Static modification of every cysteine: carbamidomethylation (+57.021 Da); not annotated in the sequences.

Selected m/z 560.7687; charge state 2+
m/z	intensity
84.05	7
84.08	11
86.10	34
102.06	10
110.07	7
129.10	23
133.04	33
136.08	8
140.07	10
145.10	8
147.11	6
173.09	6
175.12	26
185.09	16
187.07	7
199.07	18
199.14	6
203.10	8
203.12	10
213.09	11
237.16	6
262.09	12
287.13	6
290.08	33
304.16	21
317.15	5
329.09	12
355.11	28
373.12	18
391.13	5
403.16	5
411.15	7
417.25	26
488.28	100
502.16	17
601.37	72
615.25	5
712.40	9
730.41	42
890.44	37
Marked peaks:
m/z 175.12: y1
m/z 304.16: y2
m/z 417.25: y3
m/z 488.28: y4
m/z 601.37: y5
m/z 730.41: y6
m/z 890.44: y7
m/z 391.13: b3
m/z 287.13: y2-NH3
m/z 712.40: y6-H2O
m/z 213.09: b2-H2O
m/z 373.12: b3-H2O
m/z 502.16: b4-H2O
m/z 615.25: b5-H2O
m/z 102.06: a1
m/z 203.10: a2
m/z 262.09: int(TC)
m/z 290.08: int(CE)
m/z 403.16: int(CEI)
m/z 84.05: imm(E-H2O)
m/z 86.10: imm(L/I)
m/z 133.04: imm(C(cam))
Match: ETCEIAIER
Estimated confidence: near certain
Modified residues: only the fixed ones
Precursor mass error: -0.2 ppm
Share of listed intensity explained: 73%
Protein match: Deoxyhypusine hydroxylase (LIA1, A0A8S9A426)
Position in protein: 128-136
Species: Sordaria macrospora
Residues whose order the peaks leave open: E1-T2

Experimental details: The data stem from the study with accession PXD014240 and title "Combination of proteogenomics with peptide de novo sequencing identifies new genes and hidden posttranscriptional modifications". Organism(s): Sordaria macrospora. The proteins were cleaved with trypsin.